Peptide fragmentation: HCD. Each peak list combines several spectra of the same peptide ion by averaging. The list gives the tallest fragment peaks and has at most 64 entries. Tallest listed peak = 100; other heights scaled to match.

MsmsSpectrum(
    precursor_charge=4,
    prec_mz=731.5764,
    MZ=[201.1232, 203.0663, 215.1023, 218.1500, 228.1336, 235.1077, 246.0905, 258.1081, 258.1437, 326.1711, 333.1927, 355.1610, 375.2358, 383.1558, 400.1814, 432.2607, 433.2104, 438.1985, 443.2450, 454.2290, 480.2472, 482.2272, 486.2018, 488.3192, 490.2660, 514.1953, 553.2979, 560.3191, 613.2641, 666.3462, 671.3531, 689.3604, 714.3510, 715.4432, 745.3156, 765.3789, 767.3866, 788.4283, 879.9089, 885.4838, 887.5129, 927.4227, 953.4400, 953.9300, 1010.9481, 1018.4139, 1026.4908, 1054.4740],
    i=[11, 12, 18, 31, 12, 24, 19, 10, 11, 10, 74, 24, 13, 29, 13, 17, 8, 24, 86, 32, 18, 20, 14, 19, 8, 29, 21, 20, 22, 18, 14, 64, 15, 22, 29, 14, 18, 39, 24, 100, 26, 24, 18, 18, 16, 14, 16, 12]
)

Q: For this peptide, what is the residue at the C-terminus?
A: K = lysine.

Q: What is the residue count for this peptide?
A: Peptide length = 25 residues.

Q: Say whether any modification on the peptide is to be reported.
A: Yes. Reportable: deamidation on N3 and deamidation on N16.

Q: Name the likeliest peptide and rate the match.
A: MNN(+0.98)GLVDASDFDDERN(+0.98)GWPVEQVWK
Match confidence: probable, 95%

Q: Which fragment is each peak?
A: int(SD) 203.07, int(VD) 215.10, int(QV) 228.13, b2 246.09, int(EQ) 258.11, int(PVE) 326.17, y2 333.19, int(NN(+0.98)GL) 400.18, y3 432.26, y7^2 443.25, int(PVEQ) 454.23, b5-NH3 514.20, int(PVEQV) 553.30, y4 560.32, b6-NH3 613.26, y5-H2O 671.35, y5 689.36, b7 745.32, y6 788.43, y14^2 879.91, y7 885.48, y15^2 953.44, y15^2 iso1 953.93, y16^2 1010.95, b10 1018.41, y17^2 1054.47

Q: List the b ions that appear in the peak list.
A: b2, b7 and b10.